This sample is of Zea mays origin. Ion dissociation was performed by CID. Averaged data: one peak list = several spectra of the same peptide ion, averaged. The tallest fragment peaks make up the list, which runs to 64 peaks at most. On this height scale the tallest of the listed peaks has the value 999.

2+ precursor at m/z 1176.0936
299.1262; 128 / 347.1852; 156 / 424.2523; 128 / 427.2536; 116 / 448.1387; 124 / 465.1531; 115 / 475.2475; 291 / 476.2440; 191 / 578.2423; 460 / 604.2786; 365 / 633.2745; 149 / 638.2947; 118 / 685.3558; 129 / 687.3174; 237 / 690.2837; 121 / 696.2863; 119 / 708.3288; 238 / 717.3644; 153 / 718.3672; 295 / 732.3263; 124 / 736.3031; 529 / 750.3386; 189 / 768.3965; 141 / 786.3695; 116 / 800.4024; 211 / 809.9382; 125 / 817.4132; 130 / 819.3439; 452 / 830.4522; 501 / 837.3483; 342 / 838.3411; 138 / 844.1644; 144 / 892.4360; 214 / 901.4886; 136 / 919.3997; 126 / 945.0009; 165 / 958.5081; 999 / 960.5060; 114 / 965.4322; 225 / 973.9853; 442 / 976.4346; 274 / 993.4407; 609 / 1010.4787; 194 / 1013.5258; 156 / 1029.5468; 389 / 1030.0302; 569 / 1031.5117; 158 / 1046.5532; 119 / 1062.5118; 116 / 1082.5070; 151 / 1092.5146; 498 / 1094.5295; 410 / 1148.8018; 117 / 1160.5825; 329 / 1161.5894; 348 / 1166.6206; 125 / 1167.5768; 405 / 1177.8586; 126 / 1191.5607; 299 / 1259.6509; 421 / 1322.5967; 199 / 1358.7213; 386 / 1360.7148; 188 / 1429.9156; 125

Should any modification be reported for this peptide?
None to report.

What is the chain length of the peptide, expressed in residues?
It has 23 residues.

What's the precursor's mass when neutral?
The neutral mass is 2350.173 Da, from (m/z − 1.00728) × 2.

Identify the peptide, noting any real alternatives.
YEIGDGTTGVVVMAGALLEQAEK
Est. probability: 99%
Lower-ranked matches: none close

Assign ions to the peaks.
347.1852 = y3 | 427.2536 = internal ALLE | 475.2475 = y4 | 476.2440 = y4 13C | 578.2423 = b5 | 604.2786 = y5 | 717.3644 = y6 | 736.3031 = b7 | 819.3439 = b8-H2O | 830.4522 = y7 | 837.3483 = b8 | 838.3411 = b8 13C | 901.4886 = y8 | 945.0009 = y19^2+ | 958.5081 = y9 | 965.4322 = a10 | 993.4407 = b10 | 1029.5468 = y10 | 1030.0302 = y21^2+ | 1092.5146 = b11 | 1094.5295 = y22^2+ | 1160.5825 = y11 | 1161.5894 = y11 13C | 1167.5768 = precursor-NH3^2+ | 1191.5607 = b12 | 1259.6509 = y12 | 1322.5967 = b13 | 1358.7213 = y13